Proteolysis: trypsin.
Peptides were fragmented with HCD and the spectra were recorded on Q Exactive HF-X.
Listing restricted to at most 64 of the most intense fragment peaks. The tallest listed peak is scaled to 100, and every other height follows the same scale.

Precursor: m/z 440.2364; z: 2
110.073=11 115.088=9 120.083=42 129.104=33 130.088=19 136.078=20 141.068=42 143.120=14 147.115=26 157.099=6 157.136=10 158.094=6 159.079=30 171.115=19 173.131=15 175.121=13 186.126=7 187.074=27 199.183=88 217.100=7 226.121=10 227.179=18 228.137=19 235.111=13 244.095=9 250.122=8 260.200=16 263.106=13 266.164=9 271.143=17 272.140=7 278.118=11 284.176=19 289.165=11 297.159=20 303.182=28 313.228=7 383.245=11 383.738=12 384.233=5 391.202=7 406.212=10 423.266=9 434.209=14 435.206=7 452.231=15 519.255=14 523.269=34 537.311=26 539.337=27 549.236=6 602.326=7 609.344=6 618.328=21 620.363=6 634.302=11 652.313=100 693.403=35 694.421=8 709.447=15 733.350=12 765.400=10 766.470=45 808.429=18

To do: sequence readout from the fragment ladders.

In neutral form, the 2+ precursor at m/z 440.2364 has a mass of 878.458 Da.

y ladder, starting at 19.018 for water plus a proton, read from the C-terminus:
y1 147.115: +128.097 = K
y2 260.200: +113.085 = L/I
y3 423.266: +163.066 = Y
y4 537.311: +114.045 = N
y ion 693.403: +156.092 = perhaps R, or G + V (order unknown)
y ion 808.429: +115.026 = D
Delta mass, final y ion to intact peptide (MH+): 71.04 = A

Beginning at a proton (1.007), read the b ions from the N-terminus:
b ion 187.074: +186.067 = perhaps W, or A + D, or E + G (order unknown)
b ion 244.095: +57.021 = G

Given the precursor mass, the b ion at 244.095 and the y ion at 537.311 break bonds that are 99.07 apart: V

The peptide that matches is ADGVNYIK, with a calculated mass of 878.450 Da. The masses do not tell L from I, so that choice is not read from the ladders.

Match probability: 99%
Peak labels: 129.104 y1-H2O; 130.088 y1-NH3; 136.078 imm Y; 147.115 y1; 159.079 a2; 187.074 b2; 244.095 b3; 260.200 y2; 271.143 internal GVN; 391.202 internal NYI; 423.266 y3; 434.209 internal GVNY; 537.311 y4; 693.403 y6; 808.429 y7